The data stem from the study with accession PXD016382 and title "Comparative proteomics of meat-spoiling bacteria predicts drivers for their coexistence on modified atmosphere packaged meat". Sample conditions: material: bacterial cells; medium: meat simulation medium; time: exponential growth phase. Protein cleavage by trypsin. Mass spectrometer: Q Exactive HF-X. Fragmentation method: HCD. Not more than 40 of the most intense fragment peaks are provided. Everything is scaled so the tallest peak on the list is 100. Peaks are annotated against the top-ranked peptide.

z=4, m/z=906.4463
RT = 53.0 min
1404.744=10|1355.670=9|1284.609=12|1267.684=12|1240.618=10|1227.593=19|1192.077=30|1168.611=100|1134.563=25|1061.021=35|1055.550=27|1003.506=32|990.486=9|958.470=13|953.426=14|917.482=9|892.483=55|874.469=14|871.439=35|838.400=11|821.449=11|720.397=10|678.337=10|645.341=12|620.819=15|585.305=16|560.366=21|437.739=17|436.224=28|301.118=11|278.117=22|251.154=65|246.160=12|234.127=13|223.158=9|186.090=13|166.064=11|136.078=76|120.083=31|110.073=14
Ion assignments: 246.160 [y2 +AR], 645.341 [y6], 871.439 [y8 +PE], 436.224 [y8^2], 958.470 [y9 +S], 1168.611 [y11 +PL], 1267.684 [y12 +V], 1404.744 [y13 +H], 917.482 [y17^2], 1003.506 [y19^2 +GD], 1061.021 [y20^2 +D], 1134.563 [y21^2 +F], 1192.077 [y22^2 +D], 1227.593 [y23^2 +A], 1284.609 [y24^2 +N], 251.154 [b2 +LH], 560.366 [b5 +PLV], 720.397 [b6 +C(cam)], 821.449 [b7 +T], 892.483 [b8 +A], 1055.550 [b9 +Y], 585.305 [b10^2 +N], 620.819 [b11^2 +A], 1355.670 [b12 +D], 678.337 [b12^2], 874.469 [b8-H2O], 437.739 [b8-H2O^2], 223.158 [a2], 186.090 [NA internal], 278.117 [YN internal], 301.118 [NAD internal], 110.073 [H immonium], 120.083 [F immonium], 136.078 [Y immonium]
Possible identities:
#1 LHPLVC(cam)TAYNADFDGDQMAVHVPLSPEAQAEAR	99%
PTMs: carbamidomethylation on C6
Chemical formula: C157H240N44O51S2
Calculated mass: 3621.6981 Da
Precursor mass error: +16.0 ppm
Intensity explained: 92%
Bond coverage: 19 of 32
Protein: DNA-directed RNA polymerase subunit beta' (rpoC, P77839)
Species: Brochothrix thermosphacta
Observed mass: 3621.756 Da
Residues whose order the peaks leave open: L1-H2, P3-V5, G15-D16, Q17-V20, P23-L24, P26-E27, A28-E31, A32-R33